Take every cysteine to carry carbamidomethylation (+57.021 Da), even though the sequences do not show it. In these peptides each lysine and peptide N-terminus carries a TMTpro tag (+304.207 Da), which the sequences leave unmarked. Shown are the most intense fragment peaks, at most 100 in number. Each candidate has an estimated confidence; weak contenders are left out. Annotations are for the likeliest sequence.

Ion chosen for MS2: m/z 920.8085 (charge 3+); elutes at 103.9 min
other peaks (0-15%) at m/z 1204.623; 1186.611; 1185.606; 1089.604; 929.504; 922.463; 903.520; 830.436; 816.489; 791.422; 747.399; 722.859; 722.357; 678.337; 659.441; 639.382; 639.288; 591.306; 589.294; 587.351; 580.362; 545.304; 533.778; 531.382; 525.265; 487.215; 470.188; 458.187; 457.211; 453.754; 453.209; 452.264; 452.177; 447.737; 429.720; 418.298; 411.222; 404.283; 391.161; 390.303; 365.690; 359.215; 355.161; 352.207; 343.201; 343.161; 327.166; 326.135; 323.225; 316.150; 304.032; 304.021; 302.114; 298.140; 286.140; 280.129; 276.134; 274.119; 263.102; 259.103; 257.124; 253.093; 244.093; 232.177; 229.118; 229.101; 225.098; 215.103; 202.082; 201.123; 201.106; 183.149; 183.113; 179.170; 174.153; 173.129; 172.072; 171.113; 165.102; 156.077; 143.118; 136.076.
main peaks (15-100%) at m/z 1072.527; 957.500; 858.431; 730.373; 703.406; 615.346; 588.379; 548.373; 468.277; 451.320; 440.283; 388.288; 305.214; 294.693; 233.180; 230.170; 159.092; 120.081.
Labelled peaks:
- y_1, 451.320
- y_2, 588.379
- y_2 2+, 294.693
- y_3, 703.406
- y_3 2+, 352.207
- y_4, 816.489
- y_5, 903.520
- y_5 2+, 452.264
- y_6, 1089.604
- y_6 2+, 545.304
- y_7, 1204.623
- b_1, 468.277
- b_2, 615.346
- b_3, 730.373
- b_4, 858.431
- b_5, 957.500
- b_6, 1072.527
- b_7, 1185.606
- y_3-H2O 2+, 343.201
- y_7-H2O, 1186.611
- a_1, 440.283
- a_2, 587.351
- a_4, 830.436
- a_5, 929.504
- internal-GL-CO, 143.118
- internal-GL, 171.113
- internal-NG, 172.072
- internal-IS-CO, 173.129
- internal-IS-H2O, 183.113
- internal-IS, 201.123
- internal-SN, 202.082
- internal-VD, 215.103
- internal-DH-CO, 225.098
- internal-DI, 229.118
- internal-DQ, 244.093
- internal-DH, 253.093
- internal-SNG, 259.103
- internal-FD, 263.102
- internal-WS, 274.119
- internal-GLD, 286.140
- internal-DIS-H2O, 298.140
- internal-DW, 302.114
- internal-DIS, 316.150
- internal-DQV, 343.161
- internal-FDQ, 391.161
- internal-SLDH, 453.209
- internal-DQVD, 458.187
- immonium F, 120.081
- immonium Y, 136.076
- immonium W, 159.092
- intact tag, 305.214
Peptide candidates:
- YFDQVDISNGLDWSLDHK (99%)
Modified residues: only the fixed ones
Error: -0.6 ppm
Bonds covered: 14 of 17
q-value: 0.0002
Order not fixed by the main ion series: S8-L11

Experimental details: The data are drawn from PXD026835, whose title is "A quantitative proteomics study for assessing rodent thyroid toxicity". The biological material was derived from Rattus norvegicus. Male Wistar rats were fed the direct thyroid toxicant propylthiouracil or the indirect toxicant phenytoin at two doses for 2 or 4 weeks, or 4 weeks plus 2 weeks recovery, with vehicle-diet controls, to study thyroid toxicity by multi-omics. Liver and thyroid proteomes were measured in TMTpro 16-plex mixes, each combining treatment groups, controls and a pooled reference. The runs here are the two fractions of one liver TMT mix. Recorded for this sample: strain: Wistar (RjHan:WI), male; material: liver; fraction: 1. The digesting enzyme was trypsin. Which instrument and fragmentation? Q Exactive HF and HCD.